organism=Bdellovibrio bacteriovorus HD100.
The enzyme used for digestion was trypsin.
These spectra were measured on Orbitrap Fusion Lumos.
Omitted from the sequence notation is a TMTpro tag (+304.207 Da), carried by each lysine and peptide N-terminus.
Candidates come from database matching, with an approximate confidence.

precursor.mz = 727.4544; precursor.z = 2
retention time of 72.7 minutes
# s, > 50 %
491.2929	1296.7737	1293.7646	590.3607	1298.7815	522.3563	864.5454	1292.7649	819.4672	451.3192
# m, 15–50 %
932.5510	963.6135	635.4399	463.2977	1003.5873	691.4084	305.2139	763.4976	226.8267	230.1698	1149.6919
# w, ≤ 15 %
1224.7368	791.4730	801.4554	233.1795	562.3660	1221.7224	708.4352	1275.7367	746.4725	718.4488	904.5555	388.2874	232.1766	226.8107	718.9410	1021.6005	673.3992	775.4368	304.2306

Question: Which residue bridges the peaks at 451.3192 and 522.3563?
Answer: Delta = 71.0371; match: alanine (A) (residue mass 71.0371).

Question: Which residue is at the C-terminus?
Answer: Lysine, i.e. K.

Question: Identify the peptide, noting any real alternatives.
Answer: WVTQLAK, secure

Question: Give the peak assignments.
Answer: y1 = 451.3192, y2 = 522.3563, y3 = 635.4399, y4 = 763.4976, y5 = 864.5454, y6 = 963.6135, b1 = 491.2929, b2 = 590.3607, b3 = 691.4084, b4 = 819.4672, b5 = 932.5510, b6 = 1003.5873, y4-NH3 = 746.4725, b3-H2O = 673.3992, b4-H2O = 801.4554, a1 = 463.2977, a2 = 562.3660, a4 = 791.4730, a5 = 904.5555, precursor-H2O(2+) = 718.4488, precursor-NH3(2+) = 718.9410, cleaved tag = 305.2139